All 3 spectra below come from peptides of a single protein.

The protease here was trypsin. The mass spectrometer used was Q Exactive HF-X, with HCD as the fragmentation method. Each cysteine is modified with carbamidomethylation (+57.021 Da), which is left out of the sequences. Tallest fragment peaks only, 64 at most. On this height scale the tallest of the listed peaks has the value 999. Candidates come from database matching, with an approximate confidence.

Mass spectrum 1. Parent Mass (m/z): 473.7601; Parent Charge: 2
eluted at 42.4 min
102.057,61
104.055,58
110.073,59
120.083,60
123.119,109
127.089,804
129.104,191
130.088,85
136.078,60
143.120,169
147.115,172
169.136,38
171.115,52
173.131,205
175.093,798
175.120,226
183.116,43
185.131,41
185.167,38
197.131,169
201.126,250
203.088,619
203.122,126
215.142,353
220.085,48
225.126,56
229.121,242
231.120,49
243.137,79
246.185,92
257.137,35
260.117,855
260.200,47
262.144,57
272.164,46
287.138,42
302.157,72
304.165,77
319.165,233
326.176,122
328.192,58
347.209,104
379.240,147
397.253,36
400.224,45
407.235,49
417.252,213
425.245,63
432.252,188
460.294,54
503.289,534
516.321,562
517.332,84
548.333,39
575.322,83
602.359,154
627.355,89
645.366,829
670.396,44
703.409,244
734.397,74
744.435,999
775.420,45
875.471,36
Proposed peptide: AMVEVLER [0.99]
Annotated peaks:
102.057,61 <E immonium>
104.055,58 <M immonium>
110.073,59 <none>
120.083,60 <none>
123.119,109 <none>
127.089,804 <none>
129.104,191 <none>
130.088,85 <none>
136.078,60 <none>
143.120,169 <none>
147.115,172 <none>
169.136,38 <none>
171.115,52 <none>
173.131,205 <none>
175.093,798 <a_2>
175.120,226 <y_1>
183.116,43 <none>
185.131,41 <none>
185.167,38 <none>
197.131,169 <none>
201.126,250 <none>
203.088,619 <b_2>
203.122,126 <none>
215.142,353 <none>
220.085,48 <none>
225.126,56 <none>
229.121,242 <none>
231.120,49 <none>
243.137,79 <none>
246.185,92 <none>
257.137,35 <none>
260.117,855 <none>
260.200,47 <none>
262.144,57 <none>
272.164,46 <none>
287.138,42 <y_2-NH3>
302.157,72 <b_3>
304.165,77 <y_2>
319.165,233 <none>
326.176,122 <none>
328.192,58 <int(VEV)>
347.209,104 <none>
379.240,147 <none>
397.253,36 <none>
400.224,45 <y_3-NH3>
407.235,49 <none>
417.252,213 <y_3>
425.245,63 <none>
432.252,188 <none>
460.294,54 <none>
503.289,534 <none>
516.321,562 <y_4>
517.332,84 <none>
548.333,39 <none>
575.322,83 <none>
602.359,154 <none>
627.355,89 <y_5-H2O>
645.366,829 <y_5>
670.396,44 <none>
703.409,244 <none>
734.397,74 <none>
744.435,999 <y_6>
775.420,45 <none>
875.471,36 <y_7>

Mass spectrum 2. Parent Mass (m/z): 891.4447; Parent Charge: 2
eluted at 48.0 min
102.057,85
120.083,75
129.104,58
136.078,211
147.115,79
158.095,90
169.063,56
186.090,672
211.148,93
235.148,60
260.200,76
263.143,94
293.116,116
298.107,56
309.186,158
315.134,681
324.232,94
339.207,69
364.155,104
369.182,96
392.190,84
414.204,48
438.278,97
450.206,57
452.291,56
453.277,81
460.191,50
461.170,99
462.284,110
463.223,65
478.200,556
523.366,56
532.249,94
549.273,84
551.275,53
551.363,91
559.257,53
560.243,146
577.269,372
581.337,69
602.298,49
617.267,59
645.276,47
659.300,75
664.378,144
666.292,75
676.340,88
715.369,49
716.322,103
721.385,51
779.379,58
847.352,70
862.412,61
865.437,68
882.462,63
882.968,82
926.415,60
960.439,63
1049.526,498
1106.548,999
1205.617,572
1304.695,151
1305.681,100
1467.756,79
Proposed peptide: NAEYVVGPSGSCVAMLK [0.99]
Annotated peaks:
102.057,85 <E immonium>
120.083,75 <none>
129.104,58 <y_1-H2O>
136.078,211 <Y immonium>
147.115,79 <y_1>
158.095,90 <a_2>
169.063,56 <b_2-NH3>
186.090,672 <b_2>
211.148,93 <none>
235.148,60 <int(YV-CO)>
260.200,76 <y_2>
263.143,94 <int(YV)>
293.116,116 <int(EY)>
298.107,56 <b_3-NH3>
309.186,158 <none>
315.134,681 <b_3>
324.232,94 <none>
339.207,69 <none>
364.155,104 <int(AEY)>
369.182,96 <none>
392.190,84 <int(EYV)>
414.204,48 <none>
438.278,97 <none>
450.206,57 <a_4>
452.291,56 <none>
453.277,81 <none>
460.191,50 <b_4-H2O>
461.170,99 <b_4-NH3>
462.284,110 <y_4>
463.223,65 <int(AEYV)>
478.200,556 <b_4>
523.366,56 <none>
532.249,94 <none>
549.273,84 <a_5>
551.275,53 <none>
551.363,91 <none>
559.257,53 <b_5-H2O>
560.243,146 <b_5-NH3>
577.269,372 <b_5>
581.337,69 <none>
602.298,49 <none>
617.267,59 <none>
645.276,47 <none>
659.300,75 <none>
664.378,144 <none>
666.292,75 <none>
676.340,88 <b_6>
715.369,49 <none>
716.322,103 <none>
721.385,51 <y_6>
779.379,58 <none>
847.352,70 <none>
862.412,61 <none>
865.437,68 <y_8>
882.462,63 <none>
882.968,82 <none>
926.415,60 <none>
960.439,63 <none>
1049.526,498 <y_10>
1106.548,999 <y_11>
1205.617,572 <y_12>
1304.695,151 <y_13>
1305.681,100 <none>
1467.756,79 <y_14>

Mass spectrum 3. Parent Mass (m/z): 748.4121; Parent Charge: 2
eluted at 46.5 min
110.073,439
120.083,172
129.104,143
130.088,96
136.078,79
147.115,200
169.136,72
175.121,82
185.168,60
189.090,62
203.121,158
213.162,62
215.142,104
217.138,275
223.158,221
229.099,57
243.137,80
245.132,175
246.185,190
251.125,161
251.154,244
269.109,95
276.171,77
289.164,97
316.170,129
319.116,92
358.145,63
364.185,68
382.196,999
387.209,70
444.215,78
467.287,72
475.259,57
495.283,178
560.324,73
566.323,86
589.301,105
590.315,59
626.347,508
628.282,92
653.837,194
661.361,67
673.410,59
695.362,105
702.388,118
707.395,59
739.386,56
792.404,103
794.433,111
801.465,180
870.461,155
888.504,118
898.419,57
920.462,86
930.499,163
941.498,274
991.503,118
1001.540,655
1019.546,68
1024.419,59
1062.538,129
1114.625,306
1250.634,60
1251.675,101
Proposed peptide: IMHIAEVLNNDVK [0.99]
Annotated peaks:
110.073,439 <H immonium>
120.083,172 <none>
129.104,143 <y_1-H2O>
130.088,96 <y_1-NH3>
136.078,79 <none>
147.115,200 <y_1>
169.136,72 <none>
175.121,82 <none>
185.168,60 <int(VL-CO)>
189.090,62 <none>
203.121,158 <none>
213.162,62 <int(VL)>
215.142,104 <none>
217.138,275 <a_2>
223.158,221 <int(HI-CO)>
229.099,57 <none>
243.137,80 <none>
245.132,175 <b_2>
246.185,190 <y_2>
251.125,161 <none>
251.154,244 <int(HI)>
269.109,95 <int(MH)>
276.171,77 <none>
289.164,97 <none>
316.170,129 <none>
319.116,92 <none>
358.145,63 <none>
364.185,68 <b_3-H2O>
382.196,999 <b_3>
387.209,70 <none>
444.215,78 <none>
467.287,72 <a_4>
475.259,57 <y_4>
495.283,178 <b_4>
560.324,73 <none>
566.323,86 <b_5>
589.301,105 <y_5>
590.315,59 <none>
626.347,508 <y_11²⁺>
628.282,92 <none>
653.837,194 <none>
661.361,67 <none>
673.410,59 <none>
695.362,105 <b_6>
702.388,118 <y_6>
707.395,59 <none>
739.386,56 <none>
792.404,103 <none>
794.433,111 <b_7>
801.465,180 <y_7>
870.461,155 <none>
888.504,118 <none>
898.419,57 <none>
920.462,86 <none>
930.499,163 <y_8>
941.498,274 <none>
991.503,118 <none>
1001.540,655 <y_9>
1019.546,68 <none>
1024.419,59 <none>
1062.538,129 <none>
1114.625,306 <y_10>
1250.634,60 <b_11>
1251.675,101 <y_11>
Likely also present: ISENIAYQYAVAR (2+, m/z 749.40): y_1 175.121, b_4 444.215, y_6 707.395, y_7 870.461, y_8 941.498

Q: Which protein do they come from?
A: Iron-sulfur oxidase component (lutA, A0A1D2K8Z4, Brochothrix thermosphacta).

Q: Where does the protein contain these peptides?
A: AMVEVLER (21-28), NAEYVVGPSGSCVAMLK (68-84), IMHIAEVLNNDVK (228-240).

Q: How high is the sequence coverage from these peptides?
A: Covered residues: 38/243 (16%).